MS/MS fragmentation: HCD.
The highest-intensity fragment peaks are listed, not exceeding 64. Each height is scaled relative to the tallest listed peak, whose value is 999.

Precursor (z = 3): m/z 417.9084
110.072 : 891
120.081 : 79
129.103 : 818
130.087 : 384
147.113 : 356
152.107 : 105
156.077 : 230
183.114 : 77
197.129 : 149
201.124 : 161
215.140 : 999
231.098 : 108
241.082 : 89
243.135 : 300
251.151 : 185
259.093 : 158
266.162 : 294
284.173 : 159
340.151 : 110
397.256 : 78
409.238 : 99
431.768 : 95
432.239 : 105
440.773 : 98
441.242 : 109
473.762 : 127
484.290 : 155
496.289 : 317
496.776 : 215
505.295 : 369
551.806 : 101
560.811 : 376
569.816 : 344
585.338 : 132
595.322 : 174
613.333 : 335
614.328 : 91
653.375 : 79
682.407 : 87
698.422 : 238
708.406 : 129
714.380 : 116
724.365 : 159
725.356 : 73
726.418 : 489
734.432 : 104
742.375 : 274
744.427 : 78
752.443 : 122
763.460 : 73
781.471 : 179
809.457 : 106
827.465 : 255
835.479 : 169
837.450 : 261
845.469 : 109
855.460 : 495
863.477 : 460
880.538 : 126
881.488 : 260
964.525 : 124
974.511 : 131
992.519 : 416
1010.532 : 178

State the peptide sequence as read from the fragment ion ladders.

Neutral mass 1250.703 Da (precursor m/z 417.9084, 3+).

From the C-terminus, the y series, with water plus one proton (19.018) as its origin:
y1 147.113: +128.095 = K
y2 284.173: +137.060 = H
y3 397.256: +113.083 = L/I
y5 682.407: +285.151 = a gap consistent with E + R, or V + W
y6 781.471: +99.064 = V
y7 880.538: +99.067 = V
Gap from the last y ion to MH+: 371.17 = an unread stretch

b ions, from the N-terminus, starting at a proton (1.007):
b2 243.135: +242.128 = a gap consistent with E + L/I, or K + N
b 726.418: +483.283 = an unread stretch
b 855.460: +129.042 = E
The whole peptide (MH+ - H2O) lies 378.24 above the last b ion, matching an unread stretch

The complement of y 880.538 lies 129.04 from b 243.135: E
The complement of y 682.407 lies 156.11 from b 726.418: R

Combined: [242.128 Da]EVVRELHK. These steps give only the mass of each gap. L = Leu or Ile.

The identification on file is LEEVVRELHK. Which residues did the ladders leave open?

LE accounts for the 242.128 gap (calc. 242.127).
The whole peptide comes to 1250.698 Da, against 1250.703 measured.

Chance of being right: 0.99
Peaks accounted for: imm. H 110.072, y1-H2O+ 129.103, y1-NH3+ 130.087, y1+ 147.113, a2+ 215.140, int(EE-CO) 231.098, int(EE-H2O) 241.082, b2+ 243.135, int(LH) 251.151, int(EE) 259.093, y2-H2O+ 266.162, y2+ 284.173, y3+ 397.256, y7-H2O++ 431.768, y7++ 440.773, int(EVVR) 484.290, y8-H2O++ 496.289, y8-NH3++ 496.776, y8++ 505.295, y9-H2O++ 560.811, y9++ 569.816, y5+ 682.407, a6+ 698.422, b6-H2O+ 708.406, b6+ 726.418, y6-H2O+ 763.460, y6+ 781.471, a7+ 827.465, b7-H2O+ 837.450, b7+ 855.460, y7+ 880.538